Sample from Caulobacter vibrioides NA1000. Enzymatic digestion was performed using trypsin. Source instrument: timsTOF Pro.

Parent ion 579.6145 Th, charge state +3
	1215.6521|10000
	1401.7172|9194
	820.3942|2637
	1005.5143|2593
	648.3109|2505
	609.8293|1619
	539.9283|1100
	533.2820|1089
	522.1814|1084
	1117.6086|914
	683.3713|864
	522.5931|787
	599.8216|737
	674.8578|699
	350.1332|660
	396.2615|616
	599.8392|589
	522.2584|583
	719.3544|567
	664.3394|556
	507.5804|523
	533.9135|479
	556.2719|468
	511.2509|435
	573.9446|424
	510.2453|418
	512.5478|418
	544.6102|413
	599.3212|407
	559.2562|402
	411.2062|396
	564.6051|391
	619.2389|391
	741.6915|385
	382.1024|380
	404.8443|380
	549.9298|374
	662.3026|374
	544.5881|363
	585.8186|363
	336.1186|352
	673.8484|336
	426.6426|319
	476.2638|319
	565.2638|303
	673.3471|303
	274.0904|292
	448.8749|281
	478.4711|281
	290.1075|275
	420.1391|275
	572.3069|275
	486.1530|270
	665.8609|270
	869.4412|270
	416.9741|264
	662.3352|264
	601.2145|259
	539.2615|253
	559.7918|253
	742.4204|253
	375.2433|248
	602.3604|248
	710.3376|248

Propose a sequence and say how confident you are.
DGYGEPIK(cam)TADGGIMR (prob. 0.90)

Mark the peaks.
476.2638: y4 | 533.2820: y5 | 648.3109: y6 | 719.3544: y7 | 820.3942: y8 | 1005.5143: y9 | 559.7918: y10^2+ | 1215.6521: y11 | 1401.7172: y13 | 336.1186: b3 | 522.1814: b5 | 619.2389: b6 | 599.3212: y11-H2O^2+ | 599.8216: y11-NH3^2+ | 664.3394: y12-NH3^2+ | 601.2145: b6-H2O | 573.9446: p-NH3^3+ | 350.1332: internal YGE | 396.2615: internal PIK(cam) | 683.3713: internal PIK(cam)TAD

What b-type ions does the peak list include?
b3, b5 and b6.

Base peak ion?
You are looking at y11 at m/z 1215.6521, which corresponds to the last 11 residues (PIKTADGGIMR), charge 1+.

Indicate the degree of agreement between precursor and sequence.
Calculated m/z: 579.6139; error: +1.0 ppm.